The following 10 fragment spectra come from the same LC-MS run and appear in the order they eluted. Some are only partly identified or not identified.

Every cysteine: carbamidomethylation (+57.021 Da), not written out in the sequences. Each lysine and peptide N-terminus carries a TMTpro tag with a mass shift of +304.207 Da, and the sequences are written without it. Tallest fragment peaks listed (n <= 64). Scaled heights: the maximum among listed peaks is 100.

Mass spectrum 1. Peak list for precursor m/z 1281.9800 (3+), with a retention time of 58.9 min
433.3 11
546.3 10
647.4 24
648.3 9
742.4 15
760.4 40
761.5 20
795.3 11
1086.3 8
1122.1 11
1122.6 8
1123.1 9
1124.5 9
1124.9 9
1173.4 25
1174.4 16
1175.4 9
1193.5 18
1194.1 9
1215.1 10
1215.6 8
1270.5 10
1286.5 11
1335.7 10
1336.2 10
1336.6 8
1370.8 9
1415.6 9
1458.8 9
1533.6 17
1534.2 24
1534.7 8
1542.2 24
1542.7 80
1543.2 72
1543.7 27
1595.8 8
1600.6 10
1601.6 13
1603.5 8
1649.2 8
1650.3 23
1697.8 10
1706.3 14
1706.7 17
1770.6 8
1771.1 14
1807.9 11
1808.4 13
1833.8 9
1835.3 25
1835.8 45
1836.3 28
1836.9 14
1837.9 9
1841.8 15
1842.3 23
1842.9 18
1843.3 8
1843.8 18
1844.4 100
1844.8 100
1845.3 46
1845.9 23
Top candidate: QITIPSQEQEHSQKAN[+0.9840]EISYQSSSTEER
Conf.: 60%
Other candidates: QITIPSQEQEHSQKANEISYQSSSTEER at M+1, 20%; QITIPSQEQEHSQ[+0.9840]KANEISYQSSSTEER, 5%
From protein: Semenogelin II (A0A5F8AN13)
Position in protein: 323-350
Identified fragments, taking the likeliest candidate:
1542.7  y24(2+)
1835.8  b27(2+)
760.4  b4
1173.4  y10
647.4  b3
1650.3  y26(2+)
761.5  b4 13C
1193.5  y18(2+)
1174.4  y10 13C
742.4  b4-18
1706.3  y27(2+) or b25(2+)
1771.1  b26(2+)
1601.6  y14
1122.1  b14(2+)
1286.5  y11
795.3  y7
433.3  b1 or y3
1215.1  b16(2+)
1336.2  b18(2+)
546.3  b2
1124.9  y17(2+)
1370.8  b19-18(2+)
1415.6  y12
648.3  b3 13C
1458.8  b10
1595.8  b11
1086.3  y9

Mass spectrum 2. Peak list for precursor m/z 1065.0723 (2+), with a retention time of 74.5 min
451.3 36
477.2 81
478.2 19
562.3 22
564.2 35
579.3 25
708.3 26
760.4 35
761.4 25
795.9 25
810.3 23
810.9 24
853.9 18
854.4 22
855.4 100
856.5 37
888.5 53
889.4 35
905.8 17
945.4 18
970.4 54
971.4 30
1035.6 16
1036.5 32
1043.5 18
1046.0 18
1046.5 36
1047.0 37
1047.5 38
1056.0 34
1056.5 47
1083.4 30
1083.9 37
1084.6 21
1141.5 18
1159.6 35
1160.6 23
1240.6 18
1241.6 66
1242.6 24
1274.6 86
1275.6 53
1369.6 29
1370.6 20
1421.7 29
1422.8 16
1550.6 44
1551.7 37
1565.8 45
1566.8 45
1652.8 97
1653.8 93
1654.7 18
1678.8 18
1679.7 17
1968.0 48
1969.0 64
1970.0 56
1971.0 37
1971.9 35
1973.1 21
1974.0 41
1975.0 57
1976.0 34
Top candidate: GDSPVQGTIN[+0.9840]FEQK
Conf.: 99%
Theoretical neutral mass: 2128.1297 Da
From protein: Superoxide dismutase [Cu-Zn] (SOD1, Q8HXQ0)
Position in protein: 11-24
Residues whose order the peaks leave open: G1-D2, P4-V5
Identified fragments:
855.4  y4
1652.8  y12
1653.8  y12 13C
1274.6  b10
477.2  b2
1241.6  y8
970.4  y5
888.5  b6
1275.6  b10 13C
1566.8  y11 13C
1565.8  y11
1550.6  b12
856.5  y4 13C
1551.7  b12 13C
1046.5  b8
451.3  y1
564.2  b3
1159.6  b9
889.4  b6 13C
760.4  b5
1056.0  precursor-18(2+)
971.4  y5 13C
1083.4  y6
1369.6  y9
1421.7  b11
708.3  y3
579.3  y2
1242.6  y8 13C
1160.6  b9 13C
562.3  y2-17
1370.6  y9 13C
478.2  b2 13C
1678.8  b13
1141.5  b9-18
945.4  b7
1679.7  b13 13C
1422.8  b11 13C

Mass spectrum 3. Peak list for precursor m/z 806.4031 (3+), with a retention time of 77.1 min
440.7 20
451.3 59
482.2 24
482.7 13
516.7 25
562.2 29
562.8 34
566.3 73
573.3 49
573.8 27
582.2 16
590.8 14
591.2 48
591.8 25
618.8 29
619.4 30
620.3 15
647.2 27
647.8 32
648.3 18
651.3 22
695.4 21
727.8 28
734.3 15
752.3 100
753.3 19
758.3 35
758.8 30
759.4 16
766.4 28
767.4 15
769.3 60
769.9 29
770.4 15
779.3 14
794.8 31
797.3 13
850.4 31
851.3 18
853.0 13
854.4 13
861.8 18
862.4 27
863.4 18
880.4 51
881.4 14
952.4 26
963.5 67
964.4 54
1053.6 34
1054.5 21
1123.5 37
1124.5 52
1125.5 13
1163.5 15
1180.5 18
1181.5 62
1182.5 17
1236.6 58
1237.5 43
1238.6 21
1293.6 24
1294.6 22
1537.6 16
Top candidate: SNLCALCIGN[+0.9840]EQGEDK
Conf.: 90%
Theoretical neutral mass: 2416.1860 Da
Residues whose order the peaks leave open: S1-L3, N10-E11
Identified fragments:
752.3  y4
566.3  y2
963.5  b6
1181.5  y8
769.3  b11(2+)
451.3  y1
1236.6  b8
1124.5  y7
880.4  y5
591.2  y8(2+) or a3
1237.5  b8 13C
1123.5  b7
850.4  b5
619.4  b3
618.8  b8(2+)
727.8  y10(2+)
647.2  b9(2+)
1293.6  b9
695.4  y3
440.7  y5(2+)
753.3  y4 13C
861.8  b13(2+)
851.3  b5 13C
1182.5  y8 13C
582.2  y8-18(2+)
1537.6  b11
620.3  b3 13C
1163.5  y8-18
734.3  y4-18
779.3  b4
881.4  y5 13C
853.0  b13-18(2+)
1125.5  y7 13C

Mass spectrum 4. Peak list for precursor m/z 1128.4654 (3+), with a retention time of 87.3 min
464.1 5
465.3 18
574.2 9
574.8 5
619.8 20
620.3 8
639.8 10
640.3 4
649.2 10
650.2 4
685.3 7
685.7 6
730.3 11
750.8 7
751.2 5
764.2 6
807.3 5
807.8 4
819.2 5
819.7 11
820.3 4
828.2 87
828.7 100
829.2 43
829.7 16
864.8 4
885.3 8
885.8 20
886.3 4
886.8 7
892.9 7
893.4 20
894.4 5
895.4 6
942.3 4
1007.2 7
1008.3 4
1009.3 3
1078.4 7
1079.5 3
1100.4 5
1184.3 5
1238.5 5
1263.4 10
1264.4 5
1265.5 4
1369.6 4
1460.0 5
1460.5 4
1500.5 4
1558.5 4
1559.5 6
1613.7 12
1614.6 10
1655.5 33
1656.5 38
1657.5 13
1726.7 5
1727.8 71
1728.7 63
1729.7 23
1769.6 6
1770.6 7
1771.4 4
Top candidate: CPPAYGQCMMLN[+0.9840]PPNYCEMDGQCER
Conf.: 65%
Other candidates: CPPAYGQCMMLNPPN[+0.9840]YCEMDGQCER, 30%
From protein: WAP four-disulfide core domain protein 5 (SLPI, A0A5F7ZQ54)
Position in protein: 89-113
Identified fragments, taking the likeliest candidate:
828.7  y13(2+)
1656.5  y13 13C
1655.5  y13
893.4  b5
885.8  y14(2+)
619.8  b8(2+)
465.3  b1
1613.7  b11
730.3  b4
819.7  y13-17(2+) or y13-18(2+)
649.2  y5
1614.6  b11 13C
574.2  y4-18
1078.4  b7
764.2  y6
895.4  y7
1184.3  y9
894.4  b5 13C
464.1  y3
1460.0  y24(2+)
1238.5  b8
1100.4  b16(2+)
942.3  y15(2+)
650.2  y5 13C
864.8  b12(2+)
1369.6  b9
1500.5  b10
1558.5  y12
1079.5  b7 13C

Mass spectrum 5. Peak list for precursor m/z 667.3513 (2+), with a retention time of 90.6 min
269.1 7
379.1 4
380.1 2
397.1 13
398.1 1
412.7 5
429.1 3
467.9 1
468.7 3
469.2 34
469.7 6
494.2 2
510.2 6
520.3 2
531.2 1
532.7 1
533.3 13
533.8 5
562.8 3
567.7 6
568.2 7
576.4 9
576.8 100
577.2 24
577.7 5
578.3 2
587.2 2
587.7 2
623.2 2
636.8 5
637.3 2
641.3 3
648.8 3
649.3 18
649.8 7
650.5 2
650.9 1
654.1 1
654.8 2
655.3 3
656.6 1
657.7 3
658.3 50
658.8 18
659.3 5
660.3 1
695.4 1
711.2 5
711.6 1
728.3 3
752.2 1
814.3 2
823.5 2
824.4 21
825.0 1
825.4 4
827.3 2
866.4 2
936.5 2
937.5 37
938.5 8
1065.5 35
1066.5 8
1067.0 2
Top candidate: YNELLQSY
Conf.: 99%
Theoretical neutral mass: 1332.6886 Da
From protein: Clusterin (CLU, A0A5F7ZJ02)
Position in protein: 381-388
Residues whose order the peaks leave open: Y1-E3, S7-Y8
Identified fragments:
658.3  precursor-18(2+)
937.5  b5
1065.5  b6
824.4  b4
397.1  y3
938.5  b5 13C
1066.5  b6 13C
269.1  y2
510.2  y4
711.2  b3
379.1  y3-18
398.1  y3 13C

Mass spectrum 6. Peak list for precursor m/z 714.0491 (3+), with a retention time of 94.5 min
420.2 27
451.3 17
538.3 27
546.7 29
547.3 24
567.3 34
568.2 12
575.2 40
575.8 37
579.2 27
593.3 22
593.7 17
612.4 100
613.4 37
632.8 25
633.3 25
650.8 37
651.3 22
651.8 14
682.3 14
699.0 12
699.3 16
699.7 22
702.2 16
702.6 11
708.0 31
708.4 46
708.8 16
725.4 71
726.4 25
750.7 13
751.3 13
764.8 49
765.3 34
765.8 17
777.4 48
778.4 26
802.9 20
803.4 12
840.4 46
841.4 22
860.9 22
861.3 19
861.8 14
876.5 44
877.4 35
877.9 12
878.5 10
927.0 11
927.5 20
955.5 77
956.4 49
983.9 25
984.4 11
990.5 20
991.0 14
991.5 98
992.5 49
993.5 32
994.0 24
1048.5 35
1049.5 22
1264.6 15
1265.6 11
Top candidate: DFPLVDGHN[+0.9840]DLPQVLR
Conf.: 98%
Theoretical neutral mass: 2139.1285 Da
Residues whose order the peaks leave open: P3-L4, P12-Q13, L15-R16
Identified fragments:
612.4  y5
991.5  b6
955.5  y8
725.4  y6
764.8  b11(2+)
956.4  y8 13C
992.5  b6 13C
777.4  b4
840.4  y7
876.5  b5
575.2  y10(2+)
613.4  y5 13C
650.8  b9(2+)
1048.5  b7
567.3  b2
708.0  precursor-18(3+)
546.7  y9(2+)
420.2  b1
778.4  b4 13C
632.8  y11(2+)
726.4  y6 13C
841.4  y7 13C
593.3  b8(2+)
860.9  y15(2+)
1049.5  b7 13C
927.5  b14(2+)
699.3  b10-18(2+)
1264.6  y11
682.3  y12(2+)
568.2  b2 13C
877.9  b13(2+)
1265.6  y11 13C

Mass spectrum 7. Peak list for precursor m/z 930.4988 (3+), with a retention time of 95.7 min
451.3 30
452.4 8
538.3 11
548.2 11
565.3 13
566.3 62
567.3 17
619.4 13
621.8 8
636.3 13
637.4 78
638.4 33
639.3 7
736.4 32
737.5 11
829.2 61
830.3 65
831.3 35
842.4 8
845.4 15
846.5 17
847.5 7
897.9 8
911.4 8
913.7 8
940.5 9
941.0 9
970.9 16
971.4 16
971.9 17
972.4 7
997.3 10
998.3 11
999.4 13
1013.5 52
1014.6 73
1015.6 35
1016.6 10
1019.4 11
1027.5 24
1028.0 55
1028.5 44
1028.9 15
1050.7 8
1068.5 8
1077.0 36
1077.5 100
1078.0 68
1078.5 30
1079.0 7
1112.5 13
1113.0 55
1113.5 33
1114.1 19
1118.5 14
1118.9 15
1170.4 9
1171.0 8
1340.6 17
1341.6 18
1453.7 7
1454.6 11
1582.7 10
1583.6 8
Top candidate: TQGGSQTNYVLQTEELVAN[+0.9840]K
Conf.: 50%
Other candidates: TQ[+0.9840]GGSQTNYVLQTEELVANK, 30%
Identified fragments, taking the likeliest candidate:
1077.5  b17(2+)
637.4  y3
566.3  y2
1113.0  b18(2+)
1028.5  y15(2+)
638.4  y3 13C
736.4  y4
451.3  y1
1027.5  b16(2+)
567.3  y2 13C
846.5  b6-17
1340.6  b10
970.9  b15(2+)
845.4  b6-18
619.4  y3-18
548.2  y2-18
737.5  y4 13C
1170.4  b19(2+)
452.4  y1 13C
842.4  b13(2+)
913.7  y13(2+)
1453.7  b11

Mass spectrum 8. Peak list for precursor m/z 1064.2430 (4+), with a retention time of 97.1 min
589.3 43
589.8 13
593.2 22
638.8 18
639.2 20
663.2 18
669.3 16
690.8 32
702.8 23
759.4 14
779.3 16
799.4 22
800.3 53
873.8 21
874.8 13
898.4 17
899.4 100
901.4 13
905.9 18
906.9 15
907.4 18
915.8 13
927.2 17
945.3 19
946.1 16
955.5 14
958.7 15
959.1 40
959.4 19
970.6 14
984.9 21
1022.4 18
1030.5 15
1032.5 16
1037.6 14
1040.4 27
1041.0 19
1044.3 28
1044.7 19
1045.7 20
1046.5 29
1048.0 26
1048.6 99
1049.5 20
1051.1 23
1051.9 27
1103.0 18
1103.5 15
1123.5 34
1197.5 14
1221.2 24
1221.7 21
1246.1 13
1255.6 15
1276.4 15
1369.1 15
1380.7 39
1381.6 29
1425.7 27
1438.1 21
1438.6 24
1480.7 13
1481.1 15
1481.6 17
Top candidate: NEDYTIHVQLNDYVDIICPHYEDHSVADAAM[+15.9949]ER at M+1
Conf.: 40%
Identified fragments:
899.4  a5
589.3  b7(2+)
1040.4  b6
702.8  b9(2+)
593.2  y5
1022.4  b6-18
663.2  b3
779.3  y7
1255.6  b18(2+)
759.4  b10(2+)
955.5  b13(2+)

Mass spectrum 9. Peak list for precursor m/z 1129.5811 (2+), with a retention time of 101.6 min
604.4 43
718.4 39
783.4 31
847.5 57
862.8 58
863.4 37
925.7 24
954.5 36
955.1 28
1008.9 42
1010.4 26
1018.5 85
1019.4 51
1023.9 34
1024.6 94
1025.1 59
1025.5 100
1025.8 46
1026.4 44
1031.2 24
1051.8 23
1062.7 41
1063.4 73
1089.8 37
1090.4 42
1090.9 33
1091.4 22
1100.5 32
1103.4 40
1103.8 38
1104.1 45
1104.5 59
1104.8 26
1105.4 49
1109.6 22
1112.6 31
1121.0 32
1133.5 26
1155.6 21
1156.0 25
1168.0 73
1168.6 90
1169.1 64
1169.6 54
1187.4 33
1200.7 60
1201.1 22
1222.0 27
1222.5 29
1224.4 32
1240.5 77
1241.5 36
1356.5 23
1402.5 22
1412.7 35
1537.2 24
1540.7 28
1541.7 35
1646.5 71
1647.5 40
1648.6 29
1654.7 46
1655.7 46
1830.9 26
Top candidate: SLVNEYDDNGEGIILFR
Conf.: 70%
Identified fragments:
1018.5  y9
1240.5  b8
847.5  y7 or b5
1019.4  y9 13C
1654.7  y14
1655.7  y14 13C
604.4  b3
718.4  y6 or b4
1241.5  b8 13C
1222.5  b8-18
1540.7  y13 or b11
1133.5  y10
1010.4  b6

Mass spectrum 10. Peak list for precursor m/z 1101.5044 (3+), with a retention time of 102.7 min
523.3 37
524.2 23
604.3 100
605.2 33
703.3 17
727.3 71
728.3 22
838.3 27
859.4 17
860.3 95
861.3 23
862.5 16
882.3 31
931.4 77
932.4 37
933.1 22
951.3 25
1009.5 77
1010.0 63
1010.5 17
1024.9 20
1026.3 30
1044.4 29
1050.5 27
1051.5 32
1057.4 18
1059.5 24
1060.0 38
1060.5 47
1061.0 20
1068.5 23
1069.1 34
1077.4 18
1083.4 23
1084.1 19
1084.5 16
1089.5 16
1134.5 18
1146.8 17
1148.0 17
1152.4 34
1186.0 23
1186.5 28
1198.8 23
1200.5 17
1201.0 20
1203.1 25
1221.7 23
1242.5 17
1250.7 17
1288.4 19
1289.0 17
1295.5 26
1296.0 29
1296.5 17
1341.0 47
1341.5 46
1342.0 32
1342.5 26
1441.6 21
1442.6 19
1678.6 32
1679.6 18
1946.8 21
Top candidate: MYQPPEPFYDVDCPDVIAPVCASN[+0.9840]GR
Conf.: 35%
Other candidates: MYQPPEPFYDVDCPDVIAPVCASNGR at M+1, 25%; MYQ[+0.9840]PPEPFYDVDCPDVIAPVCASNGR, 20%
Identified fragments, taking the likeliest candidate:
727.3  b3
523.3  y10(2+)
1186.5  b17(2+)
1050.5  b6
1221.7  b18(2+)
728.3  b3 13C
1946.8  b13
1288.4  y23(2+)
1242.5  y12-17

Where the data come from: The specimen is from Macaca mulatta. Conditions of this sample: run type: fraction series; material: seminal fluid; mixed conditions: pre-THC, moderate THC, heavy THC and post-discontinuation samples plus pooled reference. Enzymatic digestion was performed using trypsin. Acquisition was done on Orbitrap Fusion. Fragment tolerance: 0.5 m/z.